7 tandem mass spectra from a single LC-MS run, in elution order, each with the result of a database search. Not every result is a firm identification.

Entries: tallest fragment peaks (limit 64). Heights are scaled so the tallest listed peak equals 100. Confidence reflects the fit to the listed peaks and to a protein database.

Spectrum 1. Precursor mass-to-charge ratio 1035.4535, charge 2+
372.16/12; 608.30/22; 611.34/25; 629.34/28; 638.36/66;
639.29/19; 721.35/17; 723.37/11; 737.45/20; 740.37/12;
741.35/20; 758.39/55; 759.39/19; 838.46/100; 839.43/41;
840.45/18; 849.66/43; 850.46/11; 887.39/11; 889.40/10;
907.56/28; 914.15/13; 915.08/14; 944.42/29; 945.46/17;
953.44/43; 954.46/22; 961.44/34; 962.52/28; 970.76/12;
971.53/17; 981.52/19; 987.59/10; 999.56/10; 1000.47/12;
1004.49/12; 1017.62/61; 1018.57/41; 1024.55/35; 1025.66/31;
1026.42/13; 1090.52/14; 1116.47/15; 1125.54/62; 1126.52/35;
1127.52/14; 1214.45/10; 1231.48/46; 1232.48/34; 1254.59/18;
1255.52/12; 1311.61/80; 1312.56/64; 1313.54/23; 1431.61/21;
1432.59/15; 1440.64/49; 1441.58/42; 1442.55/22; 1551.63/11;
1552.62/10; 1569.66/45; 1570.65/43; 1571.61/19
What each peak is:
| m/z | ion |
|---|---|
| 638.36 | y6 |
| 737.45 | y7 +V |
| 838.46 | y8 +T |
| 953.44 | y9 +D |
| 1024.55 | y10 +A |
| 1125.54 | y11 +T |
| 1254.59 | y12 +E |
| 1311.61 | y13 +G |
| 1440.64 | y14 +E |
| 1569.66 | y15 +E |
| 849.66 | y16(2+) +K |
| 914.15 | y17(2+) +E |
| 999.56 | y19(2+) +GN |
| 372.16 | b4 |
| 629.34 | b6 +KE |
| 758.39 | b7 +E |
| 944.42 | b9 +GE |
| 1116.47 | b11 +TA |
| 1231.48 | b12 +D |
| 1431.61 | b14 +TV |
| 611.34 | b6-18 |
| 740.37 | b7-18 |
| 741.35 | b7-17 |
| 1214.45 | b12-17 |
| 639.29 | y6 isotope |
| 759.39 | b7 isotope |
| 839.43 | y8 isotope |
| 945.46 | b9 isotope |
| 954.46 | y9 isotope |
| 1126.52 | y11 isotope |
| 1232.48 | b12 isotope |
| 1255.52 | y12 isotope |
| 1312.56 | y13 isotope |
| 1432.59 | b14 isotope |
| 1441.58 | y14 isotope |
| 1570.65 | y15 isotope |
Sequence: AGNEKEEGETADTVGCCSLR with an M+1 precursor
Chance of being right: 90%
Source protein: DNA topoisomerase 1 (TOP1, P11387); Position in protein: 489-508; Observed mass: 2068.892 Da (M+1 peak)

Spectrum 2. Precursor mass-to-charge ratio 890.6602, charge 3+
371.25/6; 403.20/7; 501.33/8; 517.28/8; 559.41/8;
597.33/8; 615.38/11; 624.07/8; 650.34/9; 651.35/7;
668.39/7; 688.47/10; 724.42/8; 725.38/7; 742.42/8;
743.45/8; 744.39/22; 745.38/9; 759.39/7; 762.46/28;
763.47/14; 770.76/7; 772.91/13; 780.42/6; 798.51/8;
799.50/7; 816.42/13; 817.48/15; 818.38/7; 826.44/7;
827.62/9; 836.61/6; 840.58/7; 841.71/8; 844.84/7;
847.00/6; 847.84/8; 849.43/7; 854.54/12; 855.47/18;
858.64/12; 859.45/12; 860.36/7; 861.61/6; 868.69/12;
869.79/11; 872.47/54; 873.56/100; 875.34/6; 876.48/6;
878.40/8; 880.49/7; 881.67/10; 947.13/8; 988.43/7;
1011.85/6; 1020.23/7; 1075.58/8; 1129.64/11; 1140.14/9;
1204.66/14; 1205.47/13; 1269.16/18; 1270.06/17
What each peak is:
| m/z | ion |
|---|---|
| 650.34 | y5 |
| 615.38 | b5 |
| 859.45 | b7 +DE |
| 988.43 | b8 +E |
| 559.41 | b9(2+) +E |
| 688.47 | b11(2+) +EE |
| 817.48 | b13(2+) +EE |
| 881.67 | b14(2+) +E |
| 1075.58 | b17(2+) +EEE |
| 1140.14 | b18(2+) +E |
| 1204.66 | b19(2+) +E |
| 1269.16 | b20(2+) +E |
| 597.33 | b5-18 |
| 860.36 | b7 isotope |
Sequence: KVEEEDEEEEEEEEEEEEEED
Chance of being right: 99%
Molecular formula: C104H152N22O60; Monoisotopic mass: 2668.9519 Da; Precursor mass error: +2.6 ppm; Matched intensity: 20%; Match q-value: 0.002; Source protein: High mobility group protein B3 (HMGB3, O15347); Position in protein: 179-199; Observed mass: 2668.959 Da

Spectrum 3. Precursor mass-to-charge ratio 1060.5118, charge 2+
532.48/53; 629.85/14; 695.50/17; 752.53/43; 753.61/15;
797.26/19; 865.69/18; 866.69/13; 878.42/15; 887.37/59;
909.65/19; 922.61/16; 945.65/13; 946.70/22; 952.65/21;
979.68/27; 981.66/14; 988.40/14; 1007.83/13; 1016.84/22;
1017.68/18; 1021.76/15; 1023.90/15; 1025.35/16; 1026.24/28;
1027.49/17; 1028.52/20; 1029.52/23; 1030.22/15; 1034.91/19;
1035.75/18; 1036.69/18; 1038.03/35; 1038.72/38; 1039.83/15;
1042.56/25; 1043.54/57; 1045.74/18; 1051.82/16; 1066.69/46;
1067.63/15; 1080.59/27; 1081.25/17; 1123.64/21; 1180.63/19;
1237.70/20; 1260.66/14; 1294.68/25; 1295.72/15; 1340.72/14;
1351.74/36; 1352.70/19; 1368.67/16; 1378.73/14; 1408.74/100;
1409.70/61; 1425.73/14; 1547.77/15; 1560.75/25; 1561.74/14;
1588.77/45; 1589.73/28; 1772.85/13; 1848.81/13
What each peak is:
| m/z | ion |
|---|---|
| 532.48 | y4 |
| 752.53 | y6 +GY |
| 865.69 | y7 +I |
| 922.61 | y8 +G |
| 979.68 | y9 +G |
| 1066.69 | y10 +S |
| 1237.70 | y13 +GGG |
| 1294.68 | y14 +G |
| 1351.74 | y15 +G |
| 1408.74 | y16 +G |
| 797.26 | y17(2+) +R(me2) |
| 909.65 | y19(2+) +PQ |
| 1368.67 | b16 |
| 1425.73 | b17 +G |
| 1588.77 | b18 +Y |
| 1848.81 | b20 +PY |
| 1340.72 | a16 |
| 695.50 | y5 or b6-17 |
| 1123.64 | y11 or b13-18 |
| 1180.63 | y12 or b14-18 |
| 1051.82 | prec-18(2+) |
| 753.61 | y6 isotope |
| 866.69 | y7 isotope |
| 1067.63 | y10 isotope |
| 1295.72 | y14 isotope |
| 1352.70 | y15 isotope |
| 1409.70 | y16 isotope |
| 1589.73 | b18 isotope |
Sequence: GNMPQR(me2)GGGGGGSGGIGYPYPR
Chance of being right: 85%
Molecular formula: C90H138N30O28S; Monoisotopic mass: 2119.0018 Da; Precursor mass error: +3.4 ppm; Matched intensity: 50%; Source protein: Heterogeneous nuclear ribonucleoprotein U (HNRNPU, Q00839); Position in protein: 734-755; Observed mass: 2119.009 Da

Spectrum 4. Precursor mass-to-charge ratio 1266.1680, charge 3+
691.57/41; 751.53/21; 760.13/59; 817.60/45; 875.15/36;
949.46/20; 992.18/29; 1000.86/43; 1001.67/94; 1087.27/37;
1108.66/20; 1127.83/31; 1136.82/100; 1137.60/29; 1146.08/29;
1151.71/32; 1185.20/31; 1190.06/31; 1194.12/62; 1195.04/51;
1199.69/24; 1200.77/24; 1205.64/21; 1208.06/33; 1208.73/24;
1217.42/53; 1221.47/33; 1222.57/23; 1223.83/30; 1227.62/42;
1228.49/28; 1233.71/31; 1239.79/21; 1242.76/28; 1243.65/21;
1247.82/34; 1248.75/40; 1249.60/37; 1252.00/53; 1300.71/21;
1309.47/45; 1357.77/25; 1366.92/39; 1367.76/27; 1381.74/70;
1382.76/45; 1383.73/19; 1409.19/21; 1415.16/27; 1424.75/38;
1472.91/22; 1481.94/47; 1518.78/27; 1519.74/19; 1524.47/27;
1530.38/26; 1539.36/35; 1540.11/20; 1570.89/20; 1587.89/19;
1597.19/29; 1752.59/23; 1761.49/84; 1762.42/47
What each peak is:
| m/z | ion |
|---|---|
| 1227.62 | y10 |
| 1381.74 | y12 +PG |
| 691.57 | y12(2+) |
| 1518.78 | y13 +H |
| 817.60 | y14(2+) +D |
| 875.15 | y15(2+) +D |
| 1000.86 | y17(2+) +HD |
| 1087.27 | y19(2+) +GD |
| 1136.82 | y20(2+) +V |
| 1194.12 | y21(2+) +D |
| 1252.00 | y22(2+) +D |
| 1309.47 | y23(2+) +D |
| 1366.92 | y24(2+) +D |
| 1481.94 | y26(2+) +DD |
| 1539.36 | y27(2+) +D |
| 1108.66 | y29(3+) +MD |
| 1151.71 | y30(3+) +E |
| 1190.06 | y31(3+) +D |
| 1409.19 | b12 |
| 1524.47 | b13 +D |
| 1208.06 | b21(2+) |
| 1570.89 | b28(2+) |
| 1761.49 | b31(2+) +HED |
| 1217.42 | b32(3+) +K |
| 992.18 | y17-18(2+) |
| 1242.76 | y22-18(2+) |
| 1357.77 | y24-18(2+) |
| 949.46 | b8 or y8-18 |
| 1415.16 | b25(2+) or y25-18(2+) |
| 1228.49 | y10 isotope |
| 1382.76 | y12 isotope |
| 1519.74 | y13 isotope |
Sequence: DLDEMDDDDDDDDVGDHDDDHPGMEVVLHEDKK with an M+1 precursor
Chance of being right: 99%
Molecular formula: C151H223N41O70S2; Monoisotopic mass: 3794.4592 Da; Matched intensity: 56%; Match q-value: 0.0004; Source protein: 116 kDa U5 small nuclear ribonucleoprotein component (EFTUD2, Q15029); Position in protein: 32-64; Observed mass: 3795.482 Da (M+1 peak)

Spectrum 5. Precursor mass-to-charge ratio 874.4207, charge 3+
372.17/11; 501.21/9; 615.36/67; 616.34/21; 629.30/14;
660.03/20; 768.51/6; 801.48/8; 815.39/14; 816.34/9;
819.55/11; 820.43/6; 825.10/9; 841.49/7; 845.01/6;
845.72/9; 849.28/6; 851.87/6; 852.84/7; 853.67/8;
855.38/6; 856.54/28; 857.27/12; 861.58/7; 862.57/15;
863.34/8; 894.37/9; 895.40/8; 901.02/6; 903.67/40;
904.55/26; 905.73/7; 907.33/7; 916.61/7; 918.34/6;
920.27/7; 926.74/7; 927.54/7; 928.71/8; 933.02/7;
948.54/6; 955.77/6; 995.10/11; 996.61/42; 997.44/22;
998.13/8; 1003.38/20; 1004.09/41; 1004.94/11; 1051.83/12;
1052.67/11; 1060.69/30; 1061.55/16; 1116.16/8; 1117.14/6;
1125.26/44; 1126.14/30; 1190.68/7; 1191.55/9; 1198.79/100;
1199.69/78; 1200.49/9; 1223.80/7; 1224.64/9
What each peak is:
| m/z | ion |
|---|---|
| 615.36 | y5 |
| 660.03 | y11(2+) |
| 903.67 | y16(2+) |
| 996.61 | y17(2+) +W |
| 1060.69 | y18(2+) +Q |
| 1125.26 | y19(2+) +E |
| 1198.79 | y20(2+) +F |
| 372.17 | b3 +SHF |
| 501.21 | b4 +E |
| 629.30 | b5 +Q |
| 815.39 | b6 +W |
| 1003.38 | b17(2+) |
| 1223.80 | b21(2+) |
| 1116.16 | y19-18(2+) |
| 855.38 | b7-17 |
| 616.34 | y5 isotope |
| 816.34 | b6 isotope |
Sequence: SHFEQWGTLTDCVVMRDPNTKR with an M+1 precursor
Chance of being right: 90%
Observed mass: 2620.240 Da (M+1 peak)

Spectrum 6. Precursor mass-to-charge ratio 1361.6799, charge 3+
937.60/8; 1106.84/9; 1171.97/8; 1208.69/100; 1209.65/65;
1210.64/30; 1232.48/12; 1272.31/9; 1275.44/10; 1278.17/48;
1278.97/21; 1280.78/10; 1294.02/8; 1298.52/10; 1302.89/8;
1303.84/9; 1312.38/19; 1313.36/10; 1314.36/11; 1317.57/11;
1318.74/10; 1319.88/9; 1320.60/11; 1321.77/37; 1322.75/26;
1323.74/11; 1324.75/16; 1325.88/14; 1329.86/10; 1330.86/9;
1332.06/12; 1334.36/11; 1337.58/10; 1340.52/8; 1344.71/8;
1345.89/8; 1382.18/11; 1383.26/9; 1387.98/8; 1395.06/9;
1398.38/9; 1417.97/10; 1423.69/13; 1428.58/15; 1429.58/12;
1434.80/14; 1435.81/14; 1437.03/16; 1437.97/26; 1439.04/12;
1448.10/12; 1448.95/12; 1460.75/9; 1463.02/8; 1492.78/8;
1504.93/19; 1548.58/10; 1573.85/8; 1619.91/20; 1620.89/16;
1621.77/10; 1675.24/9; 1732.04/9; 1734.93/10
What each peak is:
| m/z | ion |
|---|---|
| 1208.69 | y11 |
| 1321.77 | y12 +L |
| 1434.80 | y13 +L |
| 1619.91 | y15 +GQ |
| 1734.93 | y16 +D |
| 1448.10 | y26(2+) |
| 1675.24 | y30(2+) |
| 1302.89 | b12 |
| 1209.65 | y11 isotope |
| 1322.75 | y12 isotope |
| 1435.81 | y13 isotope |
| 1620.89 | y15 isotope |
Sequence: SYPGSQLDILIDQGKDDQFLLDGQLLPDNFIAACTEK with an M+2 precursor
Chance of being right: 30%
Could also be: SYPGSQLDILIDQGKDDQ[+0.9840]FLLDGQLLPDNFIAACTEK with an M+1 precursor [20%]; SYPGSQLDILIDQ[+0.9840]GKDDQFLLDGQLLPDNFIAACTEK with an M+1 precursor [20%]; SYPGSQLDILIDQGKDDQFLLDGQLLPDN[+0.9840]FIAACTEK with an M+1 precursor [5%]
Observed mass: 4082.018 Da (M+2 peak)

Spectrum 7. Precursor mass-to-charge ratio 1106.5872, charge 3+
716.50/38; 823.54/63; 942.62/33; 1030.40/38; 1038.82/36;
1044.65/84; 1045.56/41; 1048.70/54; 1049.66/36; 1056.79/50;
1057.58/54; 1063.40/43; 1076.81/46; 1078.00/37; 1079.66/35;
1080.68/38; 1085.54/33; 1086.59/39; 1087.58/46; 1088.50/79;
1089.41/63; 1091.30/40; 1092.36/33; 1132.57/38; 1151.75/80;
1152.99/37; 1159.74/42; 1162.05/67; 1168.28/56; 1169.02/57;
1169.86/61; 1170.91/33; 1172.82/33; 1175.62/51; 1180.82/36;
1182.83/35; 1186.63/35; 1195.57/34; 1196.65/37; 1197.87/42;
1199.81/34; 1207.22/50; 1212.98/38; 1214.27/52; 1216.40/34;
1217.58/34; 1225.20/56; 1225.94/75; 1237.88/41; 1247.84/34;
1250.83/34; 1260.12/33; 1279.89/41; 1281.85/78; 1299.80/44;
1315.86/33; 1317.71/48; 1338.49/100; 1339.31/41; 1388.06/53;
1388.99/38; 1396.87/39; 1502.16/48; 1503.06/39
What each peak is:
| m/z | ion |
|---|---|
| 1225.20 | y22(2+) |
| 1281.85 | y23(2+) +L |
| 1338.49 | y24(2+) +I |
| 1388.06 | y25(2+) +V |
| 1502.16 | y27(2+) +DL |
| 1247.84 | b23(2+) |
| 823.54 | y7 or y15(2+) |
Sequence: SVKDLVILLYETALLSSGFSLEDPQTHANR with an M+1 precursor
Chance of being right: 60%
Observed mass: 3316.740 Da (M+1 peak)

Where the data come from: The material is from Homo sapiens. Sample details: extract: on-bead tryptic digest of immunoprecipitate; method: Orbitrap Fusion Lumos, 50 cm C18 column. Proteins were digested with trypsin. Fragmentation by CID. Fragments were measured at unit resolution, so match them within 0.5 m/z.